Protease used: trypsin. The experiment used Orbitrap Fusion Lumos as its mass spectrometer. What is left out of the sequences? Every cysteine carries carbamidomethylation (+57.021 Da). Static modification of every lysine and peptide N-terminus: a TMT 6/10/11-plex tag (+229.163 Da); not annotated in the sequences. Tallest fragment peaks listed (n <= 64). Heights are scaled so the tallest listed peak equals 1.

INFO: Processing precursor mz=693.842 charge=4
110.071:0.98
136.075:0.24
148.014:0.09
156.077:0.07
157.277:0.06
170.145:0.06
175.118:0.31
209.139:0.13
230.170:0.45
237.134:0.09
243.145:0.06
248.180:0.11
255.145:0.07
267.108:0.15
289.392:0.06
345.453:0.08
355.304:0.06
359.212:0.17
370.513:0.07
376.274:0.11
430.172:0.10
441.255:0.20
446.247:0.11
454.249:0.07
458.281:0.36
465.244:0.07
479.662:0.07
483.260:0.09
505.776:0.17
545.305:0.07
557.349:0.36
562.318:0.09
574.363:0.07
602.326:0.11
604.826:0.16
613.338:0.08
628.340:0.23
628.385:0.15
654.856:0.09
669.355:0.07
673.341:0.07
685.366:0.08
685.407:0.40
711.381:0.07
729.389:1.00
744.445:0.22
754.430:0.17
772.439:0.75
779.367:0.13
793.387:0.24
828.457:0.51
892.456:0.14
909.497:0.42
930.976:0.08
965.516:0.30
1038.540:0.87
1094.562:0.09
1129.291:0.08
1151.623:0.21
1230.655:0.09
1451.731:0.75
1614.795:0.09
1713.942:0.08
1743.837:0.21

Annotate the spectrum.
110.071 (H immonium) | 136.075 (Y immonium) | 175.118 (y1) | 209.139 (internal-HV-CO) | 230.170 (tag ion) | 237.134 (internal-HV) | 267.108 (internal-HE) | 359.212 (b1) | 430.172 (internal-YEH) | 446.247 (b7-H2O(2+)) | 458.281 (b2) | 545.305 (y4) | 557.349 (b3) | 604.826 (b10(2+)) | 628.340 (y5-CH4SO) | 628.385 (b4) | 685.407 (b5) | 729.389 (y6-CH4SO) | 744.445 (a6) | 754.430 (b6-H2O) | 772.439 (b6) | 793.387 (y6) | 828.457 (y7-CH4SO) | 892.456 (y7) | 909.497 (b7) | 965.516 (y8-CH4SO) | 1038.540 (b8) | 1094.562 (y9-CH4SO) | 1151.623 (b9) | 1451.731 (b12) | 1614.795 (b13) | 1743.837 (b14)

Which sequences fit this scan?
EVVAGSHELGQDYEHVTM(ox)LQER 0.99